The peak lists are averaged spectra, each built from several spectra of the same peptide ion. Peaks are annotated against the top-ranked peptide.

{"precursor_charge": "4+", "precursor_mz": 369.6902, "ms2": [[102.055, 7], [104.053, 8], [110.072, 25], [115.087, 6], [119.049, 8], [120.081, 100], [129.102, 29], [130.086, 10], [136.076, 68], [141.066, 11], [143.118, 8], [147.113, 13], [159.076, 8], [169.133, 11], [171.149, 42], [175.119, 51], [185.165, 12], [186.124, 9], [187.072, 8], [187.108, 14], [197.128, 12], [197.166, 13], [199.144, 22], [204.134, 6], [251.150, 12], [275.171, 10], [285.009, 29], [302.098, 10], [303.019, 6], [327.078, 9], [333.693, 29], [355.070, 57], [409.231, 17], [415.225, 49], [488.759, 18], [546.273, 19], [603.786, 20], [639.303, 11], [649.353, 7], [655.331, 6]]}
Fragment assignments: y1 at 175.119, y3 at 409.231, y5^2 at 333.693, y6^2 at 415.225, y7^2 at 488.759, y8^2 at 546.273, y9^2 at 603.786, y10^2 at 639.303, b2 at 199.144, y5-NH3 at 649.353, a2 at 171.149, int AD-CO at 159.076, int AD at 187.072, int ADD at 302.098, immonium H at 110.072, immonium F at 120.081, immonium Y at 136.076
Candidate: VVADDFYTRPHR, probability 0.99
Mods: none
Theoretical neutral mass: 1474.7317 Da
Protein: Replicative DNA helicase DnaB (dnaB, P0ACB0)
Residues: 55-66
Taxon: Escherichia coli
Residues the ladder does not order: T8-R9, P10-H11

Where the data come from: Sampled organism(s): Escherichia coli. Which fragmentation method? HCD.